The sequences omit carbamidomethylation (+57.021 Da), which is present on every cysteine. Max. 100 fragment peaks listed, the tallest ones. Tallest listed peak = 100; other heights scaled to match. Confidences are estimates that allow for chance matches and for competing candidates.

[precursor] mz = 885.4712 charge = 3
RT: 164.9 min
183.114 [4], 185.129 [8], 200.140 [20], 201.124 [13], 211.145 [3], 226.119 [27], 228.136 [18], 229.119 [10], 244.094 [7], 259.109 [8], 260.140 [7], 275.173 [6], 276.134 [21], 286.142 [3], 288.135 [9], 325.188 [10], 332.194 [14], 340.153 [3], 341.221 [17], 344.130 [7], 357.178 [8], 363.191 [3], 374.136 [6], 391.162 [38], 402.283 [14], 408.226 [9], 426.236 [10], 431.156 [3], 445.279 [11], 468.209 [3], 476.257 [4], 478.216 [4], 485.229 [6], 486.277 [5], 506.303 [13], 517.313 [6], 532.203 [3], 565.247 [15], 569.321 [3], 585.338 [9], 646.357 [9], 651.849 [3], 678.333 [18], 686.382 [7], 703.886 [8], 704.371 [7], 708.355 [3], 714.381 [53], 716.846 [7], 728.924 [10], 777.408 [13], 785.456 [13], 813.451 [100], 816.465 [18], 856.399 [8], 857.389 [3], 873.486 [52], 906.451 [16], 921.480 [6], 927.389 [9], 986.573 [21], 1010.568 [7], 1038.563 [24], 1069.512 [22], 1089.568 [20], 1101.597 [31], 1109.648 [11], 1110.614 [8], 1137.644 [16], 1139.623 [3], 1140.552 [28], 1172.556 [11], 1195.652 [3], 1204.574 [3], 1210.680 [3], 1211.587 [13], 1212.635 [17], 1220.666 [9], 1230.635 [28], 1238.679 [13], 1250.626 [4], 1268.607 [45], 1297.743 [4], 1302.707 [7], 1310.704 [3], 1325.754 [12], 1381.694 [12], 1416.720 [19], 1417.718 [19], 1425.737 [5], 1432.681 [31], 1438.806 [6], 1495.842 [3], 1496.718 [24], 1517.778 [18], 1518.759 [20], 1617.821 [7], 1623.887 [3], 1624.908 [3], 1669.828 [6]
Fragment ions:
402.28: y3
517.31: y4
646.36: y5
816.47: y7
873.49: y8
986.57: y9
1101.60: y10
1230.64: y11
1416.72: y12
1517.78: y13
921.48: y16++
585.34: b5
714.38: b6
813.45: b7
1038.56: b9
1137.64: b10
569.32: b10++
1238.68: b11
777.41: b13++
1212.64: y11-H2O
1220.67: b11-H2O
703.89: b12-H2O++
704.37: b12-NH3++
785.46: a7
1010.57: a9
1210.68: a11
228.14: int. IGG
286.14: int. DIG
325.19: int. VPQ
341.22: int. IGGL
357.18: int. GGLE
426.24: int. PQVT
431.16: int. WED
1417.72: y12 13C
Leading candidate: RETVVEVPQVTWEDIGGLEDVKR, near certain, 99%
Modifications: none
Mass error: +7.8 ppm
Backbone bonds with an ion: 14 of 22
Neutral mass: 2653.392 Da
Residues the ladder does not order: R1-V5, P8-Q9, G17-L18, V21-R23

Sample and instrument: Organism of origin: Homo sapiens. Conditions of this sample: material: colon mucosa biopsy (sigmoid); clinical group: ulcerative colitis (non-inflamed tissue); method: nanoLC C18, Q Exactive Plus, positive DDA, label-free. The method of fragmentation was HCD.